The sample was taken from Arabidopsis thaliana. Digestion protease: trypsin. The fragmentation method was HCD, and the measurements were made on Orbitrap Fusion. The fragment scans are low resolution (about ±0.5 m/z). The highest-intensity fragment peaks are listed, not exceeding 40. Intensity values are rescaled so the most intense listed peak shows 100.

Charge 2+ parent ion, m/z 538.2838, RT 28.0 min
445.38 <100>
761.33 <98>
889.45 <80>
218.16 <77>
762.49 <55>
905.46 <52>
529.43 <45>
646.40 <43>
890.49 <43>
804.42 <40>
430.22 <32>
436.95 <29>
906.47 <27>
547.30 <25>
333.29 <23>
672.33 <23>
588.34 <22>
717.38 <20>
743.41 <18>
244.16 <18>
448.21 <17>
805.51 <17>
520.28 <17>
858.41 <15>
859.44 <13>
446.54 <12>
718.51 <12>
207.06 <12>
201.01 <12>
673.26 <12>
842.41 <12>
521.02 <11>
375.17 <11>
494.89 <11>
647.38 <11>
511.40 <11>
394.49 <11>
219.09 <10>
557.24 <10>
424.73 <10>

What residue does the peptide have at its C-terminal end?
Lysine, symbol K.

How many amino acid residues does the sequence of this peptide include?
10 residues long.

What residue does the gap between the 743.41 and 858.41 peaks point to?
With a residue mass of 115.03, aspartate (D) matches the gap of 115.00.

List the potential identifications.
SVKDVVDDAK, 99%

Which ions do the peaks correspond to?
[(445.38, "y8²⁺"), (761.33, "y7"), (889.45, "y8"), (218.16, "y2"), (762.49, "y7+i"), (529.43, "parent-H2O²⁺"), (646.40, "y6"), (890.49, "y8+i"), (430.22, "b4"), (547.30, "y5"), (333.29, "y3"), (743.41, "b7"), (448.21, "y4"), (858.41, "b8"), (494.89, "y9²⁺"), (647.38, "y6+i"), (511.40, "b5-H2O")]

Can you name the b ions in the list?
b4, b7 and b8.

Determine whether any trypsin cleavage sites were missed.
Yes, 1: after K3.